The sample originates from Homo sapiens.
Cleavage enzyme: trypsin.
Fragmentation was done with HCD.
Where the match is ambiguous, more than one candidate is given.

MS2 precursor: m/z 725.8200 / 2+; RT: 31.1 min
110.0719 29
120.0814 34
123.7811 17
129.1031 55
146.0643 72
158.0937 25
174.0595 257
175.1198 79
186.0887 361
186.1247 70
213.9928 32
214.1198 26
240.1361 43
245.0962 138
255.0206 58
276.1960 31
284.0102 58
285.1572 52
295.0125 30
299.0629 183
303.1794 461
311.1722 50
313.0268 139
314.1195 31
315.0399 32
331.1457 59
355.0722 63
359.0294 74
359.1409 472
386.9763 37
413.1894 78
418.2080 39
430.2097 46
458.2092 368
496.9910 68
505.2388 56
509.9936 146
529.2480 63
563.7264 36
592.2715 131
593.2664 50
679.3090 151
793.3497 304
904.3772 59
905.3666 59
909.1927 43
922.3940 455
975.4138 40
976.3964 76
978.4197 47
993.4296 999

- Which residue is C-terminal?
  R, arginine.

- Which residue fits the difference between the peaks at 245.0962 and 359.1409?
  Peak-to-peak difference 114.0447; matches asparagine (N), residue mass 114.0429.

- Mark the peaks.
  146.06 is a1; 158.09 is y1-NH3; 174.06 is b1; 175.12 is y1; 186.09 is internal-AN; 186.12 is internal-NV-CO; 214.12 is internal-NV; 245.10 is b2; 285.16 is internal-ANV; 303.18 is y2; 331.15 is a3; 359.14 is b3; 418.21 is y3; 458.21 is b4; 505.24 is y4; 529.25 is b5; 592.27 is y5; 679.31 is y6; 793.35 is y7; 904.38 is y8-H2O; 905.37 is y8-NH3; 922.39 is y8; 975.41 is y9-H2O; 976.40 is y9-NH3; 993.43 is y9

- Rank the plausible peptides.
  [Acetyl]-MANVAENSSSDQR [secure, 99%]

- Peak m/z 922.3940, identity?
  m/z 922.3940 is due to y8, that is, the last 8 residues (ENSSSDQR), charge 1+.

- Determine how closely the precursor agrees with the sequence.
  The error is +6.9 ppm relative to the theoretical m/z of 725.8150.